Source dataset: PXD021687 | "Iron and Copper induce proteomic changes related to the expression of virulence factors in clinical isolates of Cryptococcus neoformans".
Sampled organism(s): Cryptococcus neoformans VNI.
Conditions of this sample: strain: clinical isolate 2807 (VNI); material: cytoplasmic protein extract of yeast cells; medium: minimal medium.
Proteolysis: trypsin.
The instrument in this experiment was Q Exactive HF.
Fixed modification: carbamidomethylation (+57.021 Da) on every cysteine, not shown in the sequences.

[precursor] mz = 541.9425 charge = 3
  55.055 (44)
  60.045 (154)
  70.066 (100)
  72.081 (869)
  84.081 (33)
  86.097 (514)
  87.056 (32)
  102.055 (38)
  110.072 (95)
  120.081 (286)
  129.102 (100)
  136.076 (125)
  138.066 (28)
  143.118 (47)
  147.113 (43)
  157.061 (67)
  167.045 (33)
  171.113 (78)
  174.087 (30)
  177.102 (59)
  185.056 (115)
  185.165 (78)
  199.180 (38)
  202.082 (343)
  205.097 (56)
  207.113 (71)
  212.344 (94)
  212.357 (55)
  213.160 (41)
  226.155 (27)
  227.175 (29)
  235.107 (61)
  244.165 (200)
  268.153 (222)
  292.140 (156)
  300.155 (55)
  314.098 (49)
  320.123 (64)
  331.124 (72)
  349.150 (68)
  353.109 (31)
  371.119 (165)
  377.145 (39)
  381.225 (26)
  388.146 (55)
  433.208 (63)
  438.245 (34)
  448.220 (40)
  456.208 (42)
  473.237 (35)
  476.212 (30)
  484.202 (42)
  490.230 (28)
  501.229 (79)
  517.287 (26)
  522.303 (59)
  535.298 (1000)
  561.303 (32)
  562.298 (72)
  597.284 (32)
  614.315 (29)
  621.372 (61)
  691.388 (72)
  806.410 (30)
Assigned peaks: 535.298 is y5; 72.081 is immonium V; 86.097 is immonium L/I; 202.082 is b2; 120.081 is immonium F; 268.153 is y5²⁺; 244.165 is y2; 371.119 is b4-NH3; 292.140 is PGH internal; 60.045 is a1; 185.056 is b2-NH3; 129.102 is y1-H2O; 70.066 is immonium P; 110.072 is immonium H; 501.229 is b5; 171.113 is GI internal; 562.298 is y11²⁺; 331.124 is b3; 691.388 is y7; 320.123 is GFD internal; 433.208 is LGFD internal; 177.102 is GF-CO internal; 205.097 is GF internal; 300.155 is EGI internal; 388.146 is b4; 314.098 is b3-NH3; 143.118 is GI-CO internal; 147.113 is y1; 484.202 is b5-NH3; 377.145 is GFDG internal; 199.180 is IL-CO internal; 102.055 is immonium E; 473.237 is a5; 438.245 is y4; 84.081 is immonium K-NH3; 87.056 is immonium N; 597.284 is b6-NH3; 806.410 is y8; 174.087 is a2; 614.315 is b6; 227.175 is IL internal; 226.155 is y2-H2O; 381.225 is y3
Peptide call: SNEGILGFDGVPGHPK (0.99)
Calculated monoisotopic mass: 1622.8053 Da
Precursor mass error: +0.2 ppm
Share of listed intensity explained: 84%
Cleavages seen: 12 of 15
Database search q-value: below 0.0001
Source protein: Pim1 protein RNA transporter 2 (CNAG_06545, J9VVU6)
Position in protein: 236-251
Neutral mass: 1622.806 Da
Order not shown by the fragments: S1-N2, G7-F8, G10-V11